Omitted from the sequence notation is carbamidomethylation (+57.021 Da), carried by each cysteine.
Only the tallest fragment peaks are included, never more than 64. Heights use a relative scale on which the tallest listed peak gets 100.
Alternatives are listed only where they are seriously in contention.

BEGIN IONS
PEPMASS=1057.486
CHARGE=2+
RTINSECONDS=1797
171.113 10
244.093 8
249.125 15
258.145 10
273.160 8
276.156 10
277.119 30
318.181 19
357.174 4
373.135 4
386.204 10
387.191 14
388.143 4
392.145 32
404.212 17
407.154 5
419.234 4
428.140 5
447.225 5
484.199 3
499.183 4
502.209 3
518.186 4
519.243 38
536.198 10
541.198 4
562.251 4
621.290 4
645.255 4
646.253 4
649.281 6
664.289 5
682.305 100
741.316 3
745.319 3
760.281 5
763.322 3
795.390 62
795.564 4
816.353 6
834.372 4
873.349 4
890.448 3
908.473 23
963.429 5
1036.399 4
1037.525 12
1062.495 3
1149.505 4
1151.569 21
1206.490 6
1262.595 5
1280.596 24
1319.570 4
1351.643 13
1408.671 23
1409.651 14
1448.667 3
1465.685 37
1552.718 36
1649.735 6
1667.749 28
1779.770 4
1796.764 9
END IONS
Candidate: GIFEDSGGAENEIIYDQEK - 99%
Modified residues: none
Chemical formula: C91H136N22O36
Monoisotopic mass: 2112.9488 Da
Explained intensity: 88%
Backbone bonds with an ion: 16 of 18
Neutral mass: 2112.957 Da
Peak identities:
mz,ion
171.113,b2
244.093,int(EN)
249.125,int(FE-CO)
258.145,y2-H2O
276.156,y2
277.119,int(FE)
318.181,b3
373.135,int(ENE)
386.204,y3-H2O
387.191,y3-NH3
392.145,int(FED)
404.212,y3
407.154,int(YDQ)
447.225,b4
502.209,y4-NH3
519.243,y4
536.198,int(YDQE)
562.251,b5
621.290,a6
649.281,b6
664.289,y5-H2O
682.305,y5
745.319,b8-H2O
763.322,b8
795.390,y6
816.353,b9-H2O
834.372,b9
908.473,y7
963.429,y17-H2O^2+
1037.525,y8
1151.569,y9
1206.490,b12
1262.595,y10-H2O
1280.596,y10
1319.570,b13
1351.643,y11
1408.671,y12
1448.667,y13-NH3
1465.685,y13
1552.718,y14
1649.735,y15-H2O
1667.749,y15
1779.770,y16-NH3
1796.764,y16

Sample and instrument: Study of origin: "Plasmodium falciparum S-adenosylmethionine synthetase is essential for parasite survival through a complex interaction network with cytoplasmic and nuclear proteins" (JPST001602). Sample conditions: organism: Plasmodium falciparum; strain: NF54; extract: streptavidin pull-down of biotinylated proteins; method: nanoLC-MS/MS Orbitrap Exploris 480 DDA positive mode. The protease here was trypsin. The spectra were recorded with HCD fragmentation.